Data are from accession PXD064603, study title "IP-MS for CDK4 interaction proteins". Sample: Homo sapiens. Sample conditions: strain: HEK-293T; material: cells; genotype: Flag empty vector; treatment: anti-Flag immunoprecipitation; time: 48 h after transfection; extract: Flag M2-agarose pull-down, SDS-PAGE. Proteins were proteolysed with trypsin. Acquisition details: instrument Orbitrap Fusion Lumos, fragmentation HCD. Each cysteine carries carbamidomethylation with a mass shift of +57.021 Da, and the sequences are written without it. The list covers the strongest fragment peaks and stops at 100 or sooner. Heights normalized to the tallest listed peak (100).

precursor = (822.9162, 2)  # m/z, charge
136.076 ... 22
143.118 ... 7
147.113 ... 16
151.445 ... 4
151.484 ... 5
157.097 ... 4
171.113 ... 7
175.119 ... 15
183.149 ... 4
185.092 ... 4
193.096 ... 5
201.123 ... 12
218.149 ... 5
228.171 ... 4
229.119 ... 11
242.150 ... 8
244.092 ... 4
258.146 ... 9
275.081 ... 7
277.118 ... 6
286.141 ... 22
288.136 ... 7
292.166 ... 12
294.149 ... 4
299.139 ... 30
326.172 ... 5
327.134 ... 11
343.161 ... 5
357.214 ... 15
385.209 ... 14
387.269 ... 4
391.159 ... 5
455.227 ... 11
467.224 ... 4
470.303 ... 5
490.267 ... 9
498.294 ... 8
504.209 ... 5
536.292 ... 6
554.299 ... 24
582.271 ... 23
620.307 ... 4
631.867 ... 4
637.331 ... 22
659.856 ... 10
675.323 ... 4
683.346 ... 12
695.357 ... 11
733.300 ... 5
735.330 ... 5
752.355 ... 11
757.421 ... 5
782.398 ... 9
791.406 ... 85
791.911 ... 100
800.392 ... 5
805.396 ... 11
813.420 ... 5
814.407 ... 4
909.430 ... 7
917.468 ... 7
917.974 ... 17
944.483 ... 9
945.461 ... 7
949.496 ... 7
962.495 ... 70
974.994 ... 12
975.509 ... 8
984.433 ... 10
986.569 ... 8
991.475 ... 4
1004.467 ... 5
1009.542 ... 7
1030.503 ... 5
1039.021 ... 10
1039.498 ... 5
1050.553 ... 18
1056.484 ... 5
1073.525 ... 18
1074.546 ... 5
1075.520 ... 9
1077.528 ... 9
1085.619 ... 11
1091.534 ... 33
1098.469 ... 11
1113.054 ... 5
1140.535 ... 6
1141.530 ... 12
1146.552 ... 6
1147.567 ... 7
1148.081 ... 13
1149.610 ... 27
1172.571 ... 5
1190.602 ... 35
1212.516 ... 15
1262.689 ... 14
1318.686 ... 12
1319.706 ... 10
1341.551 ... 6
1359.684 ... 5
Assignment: YYKVEPLDFGGTQK (99%)
Calculated monoisotopic mass: 1643.8195 Da | Precursor mass error: -1.0 ppm | Explained intensity: 35% | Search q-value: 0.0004 | Protein match: Beta-hexosaminidase subunit beta (HEXB, P07686) | Taxon: Homo sapiens | Observed mass: 1643.818 Da
Fragment ions: 147.113 y1+, 490.267 y5+, 637.331 y6+, 752.355 y7+, 962.495 y9+, 1091.534 y10+, 1190.602 y11+, 1318.686 y12+, 659.856 y12++, 327.134 b2+, 455.227 b3+, 554.299 b4+, 683.346 b5+, 258.146 y2-NH3+, 620.307 y6-NH3+, 735.330 y7-NH3+, 944.483 y9-H2O+, 945.461 y9-NH3+, 1073.525 y10-H2O+, 1172.571 y11-H2O+, 536.292 b4-H2O+, 991.475 b8-NH3+, 299.139 a2+, 814.407 prec-NH3++, 326.172 internal-VEP, 357.214 internal-KVE, 136.076 imm Y